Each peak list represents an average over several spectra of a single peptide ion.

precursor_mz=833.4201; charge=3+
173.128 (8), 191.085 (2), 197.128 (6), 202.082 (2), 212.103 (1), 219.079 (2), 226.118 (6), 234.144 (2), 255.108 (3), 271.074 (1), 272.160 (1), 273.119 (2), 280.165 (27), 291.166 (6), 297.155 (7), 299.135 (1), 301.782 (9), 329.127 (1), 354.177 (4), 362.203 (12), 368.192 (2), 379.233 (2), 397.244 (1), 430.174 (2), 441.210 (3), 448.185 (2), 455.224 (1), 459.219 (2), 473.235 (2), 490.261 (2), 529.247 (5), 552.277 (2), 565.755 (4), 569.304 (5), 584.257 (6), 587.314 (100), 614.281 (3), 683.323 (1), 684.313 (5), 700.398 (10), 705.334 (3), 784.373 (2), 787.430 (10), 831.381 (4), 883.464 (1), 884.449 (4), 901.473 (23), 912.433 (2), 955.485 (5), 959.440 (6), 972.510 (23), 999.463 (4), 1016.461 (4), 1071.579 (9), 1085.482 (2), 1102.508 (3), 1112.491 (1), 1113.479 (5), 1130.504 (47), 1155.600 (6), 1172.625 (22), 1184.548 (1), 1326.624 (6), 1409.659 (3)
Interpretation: MSQTVHFQGNPVTVANSIPQAGSK
Conf.: high
Other candidates: none
Formula: C107H172N32O35S
Share of listed intensity explained: 84%
Residues whose order the peaks leave open: M1-S2, Q3-T4, V5-H6, S23-K24
Peak annotations: {"a_2": 191.09, "PV internal": 197.13, "NS internal": 202.08, "NP internal": 212.10, "b_2": 219.08, "PQ internal": 226.12, "y_2": 234.14, "ANS-H2O internal": 255.11, "TVA internal": 272.16, "ANS internal": 273.12, "y_3": 291.17, "PQA internal": 297.16, "b_3-H2O": 329.13, "PQAG internal": 354.18, "y_4": 362.20, "GNPV internal": 368.19, "PVTV internal": 397.24, "b_4-H2O": 430.17, "PQAGS internal": 441.21, "b_4": 448.19, "y_5-NH3": 473.24, "y_5": 490.26, "b_5-H2O": 529.25, "b_10(2+)": 565.76, "y_6-H2O": 569.30, "y_6": 587.31, "b_11(2+)": 614.28, "b_6": 684.31, "y_7": 700.40, "b_13-H2O(2+)": 705.33, "y_8": 787.43, "b_7": 831.38, "y_9-H2O": 883.46, "y_9-NH3": 884.45, "y_9": 901.47, "y_10-NH3": 955.49, "b_8": 959.44, "y_10": 972.51, "b_9": 1016.46, "y_11": 1071.58, "a_10": 1102.51, "b_10-H2O": 1112.49, "b_10-NH3": 1113.48, "b_10": 1130.50, "y_12-NH3": 1155.60, "y_12": 1172.63, "b_12": 1326.62, "b_13-H2O": 1409.66}

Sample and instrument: Species of origin: Escherichia coli. The peptide ions were fragmented by HCD.